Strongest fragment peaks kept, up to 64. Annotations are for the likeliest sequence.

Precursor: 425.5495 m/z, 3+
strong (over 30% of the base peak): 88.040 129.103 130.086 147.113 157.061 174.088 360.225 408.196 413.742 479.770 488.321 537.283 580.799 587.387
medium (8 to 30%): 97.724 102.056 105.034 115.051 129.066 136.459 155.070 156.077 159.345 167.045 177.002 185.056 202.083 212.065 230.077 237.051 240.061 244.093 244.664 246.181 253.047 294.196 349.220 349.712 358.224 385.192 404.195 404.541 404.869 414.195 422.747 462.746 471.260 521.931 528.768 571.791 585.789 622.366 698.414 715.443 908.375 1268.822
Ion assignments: {"imm. D": 88.040, "imm. E": 102.056, "y(1)-H2O": 129.103, "y(1)-NH3": 130.086, "y(1)": 147.113, "a(2)": 174.088, "b(2)-NH3": 185.056, "b(2)": 202.083, "int(DN)": 230.077, "int(NE)": 244.093, "y(4)(2+)": 244.664, "y(2)": 246.181, "y(5)(2+)": 294.196, "y(6)-NH3(2+)": 349.712, "y(6)(2+)": 358.224, "y(3)": 360.225, "y(7)-H2O(2+)": 413.742, "y(7)(2+)": 422.747, "y(8)-NH3(2+)": 471.260, "y(8)(2+)": 479.770, "y(4)": 488.321, "y(9)-NH3(2+)": 528.768, "y(9)(2+)": 537.283, "y(10)-H2O(2+)": 571.791, "y(10)(2+)": 580.799, "y(5)": 587.387, "y(6)-NH3": 698.414, "y(6)": 715.443}
ID: NSDNEQVKNVK - almost certain, 99%
PTMs: none
Precursor error: +0.3 ppm
Share of listed intensity explained: 67%
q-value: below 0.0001

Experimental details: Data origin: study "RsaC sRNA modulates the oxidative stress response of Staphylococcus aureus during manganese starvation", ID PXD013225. The biological source of the sample is Staphylococcus aureus. Sample conditions: material: cytoplasmic proteins; method: label-free nanoLC-MS/MS. Proteins were proteolysed with trypsin.